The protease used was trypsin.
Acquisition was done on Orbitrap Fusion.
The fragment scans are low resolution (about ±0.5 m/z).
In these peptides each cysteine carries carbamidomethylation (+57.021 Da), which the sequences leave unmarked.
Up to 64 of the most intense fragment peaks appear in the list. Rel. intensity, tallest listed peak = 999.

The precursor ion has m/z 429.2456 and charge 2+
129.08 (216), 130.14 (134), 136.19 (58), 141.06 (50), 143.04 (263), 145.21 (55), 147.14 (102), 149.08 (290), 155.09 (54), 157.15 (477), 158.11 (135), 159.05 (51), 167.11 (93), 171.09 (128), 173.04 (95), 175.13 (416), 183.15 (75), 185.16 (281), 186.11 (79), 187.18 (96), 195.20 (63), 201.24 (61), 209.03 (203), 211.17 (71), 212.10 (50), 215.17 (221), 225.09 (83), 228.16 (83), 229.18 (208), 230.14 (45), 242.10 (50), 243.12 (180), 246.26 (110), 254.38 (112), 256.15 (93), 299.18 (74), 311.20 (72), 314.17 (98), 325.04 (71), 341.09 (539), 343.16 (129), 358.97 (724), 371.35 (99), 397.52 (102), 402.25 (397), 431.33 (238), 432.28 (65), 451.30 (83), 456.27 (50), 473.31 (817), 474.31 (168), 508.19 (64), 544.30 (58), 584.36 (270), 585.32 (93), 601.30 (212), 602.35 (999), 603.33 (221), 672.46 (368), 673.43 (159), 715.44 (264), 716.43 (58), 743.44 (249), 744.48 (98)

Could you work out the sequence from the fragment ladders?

Neutral mass 856.477 Da (precursor m/z 429.2456, 2+).

Starting from water plus a proton (19.018), the y series reads from the C-terminus:
y1 175.13: +156.11 = R
y2 246.26: +71.13 = A
y(n) 402.25: +155.99 = a gap that may be R, or G + V (this step gives no order)
y(n) 473.31: +71.06 = A
y(n) 602.35: +129.04 = E
y(n) 715.44: +113.09 = L/I
Between the last y ion and the whole peptide (MH+): 142.04 = perhaps A + A

b series | from N-terminus | start H+ (1.007):
b2 143.04: +142.03 = perhaps A + A
b3 256.15: +113.11 = L/I

From these steps alone: [gap 142.03]LEA[gap 155.99]AR. I and L are not distinguished.

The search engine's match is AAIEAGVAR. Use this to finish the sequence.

142.03: AA, 142.074 by calculation
155.99: GV, 156.090 by calculation
Calculated mass 856.477 Da; observed 856.477 Da.

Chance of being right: 99%
Matched peaks:
143.04 b_2
157.15 y_1-H2O
175.13 y_1
228.16 a_3 or y_2-H2O
229.18 y_2-NH3
246.26 y_2
256.15 b_3
402.25 y_4
473.31 y_5
474.31 y_5+i
584.36 y_6-H2O or a_7
602.35 y_6
603.33 y_6+i
715.44 y_7
716.43 y_7+i